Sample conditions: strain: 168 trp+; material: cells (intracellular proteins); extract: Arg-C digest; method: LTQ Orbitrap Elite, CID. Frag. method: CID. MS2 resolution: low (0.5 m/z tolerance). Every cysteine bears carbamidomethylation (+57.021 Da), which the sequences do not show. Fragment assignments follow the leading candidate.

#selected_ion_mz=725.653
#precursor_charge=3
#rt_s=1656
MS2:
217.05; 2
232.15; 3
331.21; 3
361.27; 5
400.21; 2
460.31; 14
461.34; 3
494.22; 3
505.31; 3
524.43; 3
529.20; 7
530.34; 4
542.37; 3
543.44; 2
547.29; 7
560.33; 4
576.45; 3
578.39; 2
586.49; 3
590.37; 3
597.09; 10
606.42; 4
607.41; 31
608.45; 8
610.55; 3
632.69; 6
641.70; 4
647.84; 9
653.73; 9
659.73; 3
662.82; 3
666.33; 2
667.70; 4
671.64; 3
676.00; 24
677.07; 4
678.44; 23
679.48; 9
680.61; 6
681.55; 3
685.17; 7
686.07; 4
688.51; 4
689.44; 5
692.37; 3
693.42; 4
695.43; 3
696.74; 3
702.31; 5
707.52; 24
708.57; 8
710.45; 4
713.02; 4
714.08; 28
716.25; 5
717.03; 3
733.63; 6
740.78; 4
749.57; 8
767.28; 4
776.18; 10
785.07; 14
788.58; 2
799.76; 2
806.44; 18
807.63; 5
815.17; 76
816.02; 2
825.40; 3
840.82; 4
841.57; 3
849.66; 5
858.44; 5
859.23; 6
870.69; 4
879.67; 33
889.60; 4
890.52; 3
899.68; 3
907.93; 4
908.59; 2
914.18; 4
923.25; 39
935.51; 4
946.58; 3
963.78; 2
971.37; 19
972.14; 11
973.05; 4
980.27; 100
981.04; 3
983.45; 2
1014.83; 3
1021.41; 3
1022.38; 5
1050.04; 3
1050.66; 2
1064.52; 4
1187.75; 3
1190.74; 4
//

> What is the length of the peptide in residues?
19 residues.

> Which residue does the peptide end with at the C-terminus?
The residue is arginine (R).

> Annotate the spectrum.
y2 (232.15), b3 (331.21), y3 (361.27), b4-H2O (400.21), y4 (460.31), y4+i (461.34), b5 (547.29), y5-NH3 (590.37), y10^2 (597.09), y5 (607.41), y5+i (608.45), y17^3 (653.73), y12^2 (676.00), y6 (678.44), y6+i (679.48), b14-H2O^2 (776.18), b14^2 (785.07), y7 (806.44), y7+i (807.63), y14^2 (815.17), b7 (825.40), b15^2 (858.44), y15^2 (879.67), b16^2 (907.93), y16^2 (923.25), y8 (935.51), y17^2 (980.27), b9 (983.45), y9 (1064.52)

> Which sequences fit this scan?
SENSEYDSAKEEQAFVEGR - 99%

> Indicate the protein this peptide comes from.
Transcription elongation factor GreA (greA, P80240), residues 46 to 64.